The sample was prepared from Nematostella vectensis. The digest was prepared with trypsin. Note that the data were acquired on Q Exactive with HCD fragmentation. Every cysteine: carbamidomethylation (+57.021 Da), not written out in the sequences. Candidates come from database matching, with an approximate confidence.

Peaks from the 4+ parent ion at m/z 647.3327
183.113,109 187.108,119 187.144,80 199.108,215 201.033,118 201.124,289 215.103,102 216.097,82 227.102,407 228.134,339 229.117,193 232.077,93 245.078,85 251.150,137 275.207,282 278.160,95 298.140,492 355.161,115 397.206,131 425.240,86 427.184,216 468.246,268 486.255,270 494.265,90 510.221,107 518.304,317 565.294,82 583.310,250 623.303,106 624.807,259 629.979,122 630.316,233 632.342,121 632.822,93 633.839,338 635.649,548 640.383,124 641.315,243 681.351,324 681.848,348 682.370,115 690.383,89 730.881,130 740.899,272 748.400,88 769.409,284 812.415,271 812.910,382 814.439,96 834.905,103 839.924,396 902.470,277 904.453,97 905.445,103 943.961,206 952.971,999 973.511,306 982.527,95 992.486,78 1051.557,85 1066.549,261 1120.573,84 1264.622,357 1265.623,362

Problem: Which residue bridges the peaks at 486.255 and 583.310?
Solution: The difference is 97.055, which corresponds to proline (P), residue mass 97.053.

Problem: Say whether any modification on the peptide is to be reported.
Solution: No modification to report.

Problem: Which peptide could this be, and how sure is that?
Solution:
#1 LDVASPVPEAETIYQAFDIHDKK	99%

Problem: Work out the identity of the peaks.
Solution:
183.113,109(?) 187.108,119(y3-NH3++) 187.144,80(?) 199.108,215(?) 201.033,118(?) 201.124,289(a2+) 215.103,102(?) 216.097,82(?) 227.102,407(?) 228.134,339(?) 229.117,193(b2+) 232.077,93(?) 245.078,85(?) 251.150,137(?) 275.207,282(y2+) 278.160,95(?) 298.140,492(internal-PEA) 355.161,115(?) 397.206,131(internal-VPEA) 425.240,86(?) 427.184,216(internal-PEAE) 468.246,268(b5-H2O+) 486.255,270(b5+) 494.265,90(?) 510.221,107(?) 518.304,317(?) 565.294,82(b6-H2O+) 583.310,250(b6+) 623.303,106(internal-PVPEAE) 624.807,259(?) 629.979,122(?) 630.316,233(?) 632.342,121(?) 632.822,93(y10++) 633.839,338(?) 635.649,548(y16+++) 640.383,124(y5+) 641.315,243(internal-PEAETI) 681.351,324(?) 681.848,348(?) 682.370,115(b7+) 690.383,89(?) 730.881,130(y12-H2O++) 740.899,272(?) 748.400,88(?) 769.409,284(?) 812.415,271(?) 812.910,382(?) 814.439,96(?) 834.905,103(?) 839.924,396(y14++) 902.470,277(y7+) 904.453,97(y15++) 905.445,103(?) 943.961,206(y16-H2O++) 952.971,999(y16++) 973.511,306(y8+) 982.527,95(?) 992.486,78(?) 1051.557,85(?) 1066.549,261(?) 1120.573,84(?) 1264.622,357(y10+) 1265.623,362(y10+ isotope)

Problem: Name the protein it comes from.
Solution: Transmembrane protein 214 (NEMVEDRAFT_v1g244785, A7SEU8), residues 35 to 57.

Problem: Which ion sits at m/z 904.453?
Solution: The signal at m/z 904.453 is annotated y15++: the last 15 residues (EAETIYQAFDIHDKK), charge 2+.

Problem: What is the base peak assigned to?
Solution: What appears at m/z 952.971 is y16++, namely the last 16 residues (PEAETIYQAFDIHDKK), charge 2+.